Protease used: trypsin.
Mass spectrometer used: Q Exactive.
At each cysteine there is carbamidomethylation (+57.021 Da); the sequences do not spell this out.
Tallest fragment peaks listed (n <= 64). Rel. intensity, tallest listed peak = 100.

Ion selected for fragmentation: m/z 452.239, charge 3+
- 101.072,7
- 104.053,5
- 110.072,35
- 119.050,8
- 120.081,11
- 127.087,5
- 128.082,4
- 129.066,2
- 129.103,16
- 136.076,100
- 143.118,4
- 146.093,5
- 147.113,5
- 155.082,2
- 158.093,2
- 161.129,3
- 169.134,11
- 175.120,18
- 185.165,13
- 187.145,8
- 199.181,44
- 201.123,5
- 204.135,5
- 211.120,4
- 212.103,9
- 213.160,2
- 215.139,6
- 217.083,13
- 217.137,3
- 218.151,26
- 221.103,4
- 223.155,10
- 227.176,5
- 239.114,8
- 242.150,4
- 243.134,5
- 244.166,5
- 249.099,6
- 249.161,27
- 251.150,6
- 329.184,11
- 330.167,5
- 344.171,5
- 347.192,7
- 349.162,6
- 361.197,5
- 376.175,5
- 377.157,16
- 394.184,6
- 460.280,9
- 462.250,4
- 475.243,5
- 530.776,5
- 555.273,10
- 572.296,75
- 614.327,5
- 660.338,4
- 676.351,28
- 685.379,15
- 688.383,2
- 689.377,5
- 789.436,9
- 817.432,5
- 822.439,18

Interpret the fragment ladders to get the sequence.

Precursor record: m/z 452.239 | charge 3+ | neutral mass 1353.695 Da.

y-ion series, C-terminus onward, starting at 19.018 (water plus a proton):
y1 175.120: +156.102 = R
y2 361.197: +186.077 = W
y3 475.243: +114.046 = N
y4 572.296: +97.053 = P
y5 685.379: +113.083 = L/I
y6 822.439: +137.060 = H
MH+ - last y ion: 532.26 = a gap (residues unknown)

What the steps support is (532.26 Da)HLPNWR; they leave the rest open. L stands for leucine or isoleucine, which have the same mass.

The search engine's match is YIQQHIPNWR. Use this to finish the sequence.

Gap 532.26 -> YIQQ (532.265)
Total: 1353.694 Da calculated, 1353.695 Da from the precursor.

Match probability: 0.99
Fragment annotation:
| m/z | ion |
|---|---|
| 136.076 | imm. Y |
| 572.296 | y(4) |
| 110.072 | imm. H |
| 249.161 | a(2) |
| 822.439 | y(6) |
| 175.120 | y(1) |
| 685.379 | y(5) |
| 223.155 | internal HI-CO |
| 555.273 | y(4)-NH3 |
| 212.103 | internal PN |
| 101.072 | imm. Q |
| 251.150 | internal HI |
| 394.184 | internal QQH |
| 361.197 | y(2) |
| 344.171 | y(2)-NH3 |
| 475.243 | y(3) |
| 242.150 | internal IQ |
| 462.250 | internal HIPN |
| 158.093 | y(1)-NH3 |